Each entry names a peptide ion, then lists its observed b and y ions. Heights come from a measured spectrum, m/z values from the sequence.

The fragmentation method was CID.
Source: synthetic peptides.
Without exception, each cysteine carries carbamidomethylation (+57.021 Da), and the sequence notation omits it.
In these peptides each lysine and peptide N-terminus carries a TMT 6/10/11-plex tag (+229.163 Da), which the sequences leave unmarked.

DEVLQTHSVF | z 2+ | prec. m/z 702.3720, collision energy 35
345.197 19 = b1
474.240 38 = b2
489.246 58 = y4
526.782 384 = b7++
570.298 999 = b8++
573.308 77 = b3
590.293 58 = y5
619.833 577 = b9++
686.392 115 = b4
814.451 211 = b5
831.436 19 = y7
915.498 250 = b6
1052.557 38 = b7

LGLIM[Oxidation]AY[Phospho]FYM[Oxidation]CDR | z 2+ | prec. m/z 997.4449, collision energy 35
290.146 20 = y2
343.254 240 = b1
400.276 330 = b2
450.177 120 = y3
513.360 779 = b3
575.690 20 = y7++
597.212 130 = y4
611.209 20 = y8++
626.444 999 = b4
684.727 50 = y9++
741.269 100 = y10++
760.275 150 = y5
773.479 360 = b5
797.811 80 = y11++
826.321 100 = y12++
844.516 260 = b6
907.344 569 = y6
1087.546 260 = b7
1150.373 210 = y7
1221.410 330 = y8
1234.615 230 = b8
1368.446 420 = y9
1397.678 200 = b9
1481.530 270 = y10
1544.713 150 = b10
1594.614 50 = y11
1651.635 230 = y12
1704.744 50 = b11
1819.771 310 = b12

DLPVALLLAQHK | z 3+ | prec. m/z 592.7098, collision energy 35
345.197 125 = b1
356.719 125 = y4++
376.276 999 = y1
458.281 125 = b2
513.335 874 = y2
561.863 250 = y8++
641.393 250 = y3
700.927 250 = b11++
712.430 500 = y4
725.440 624 = b5
825.514 125 = y5
838.524 624 = b6
1064.692 125 = b8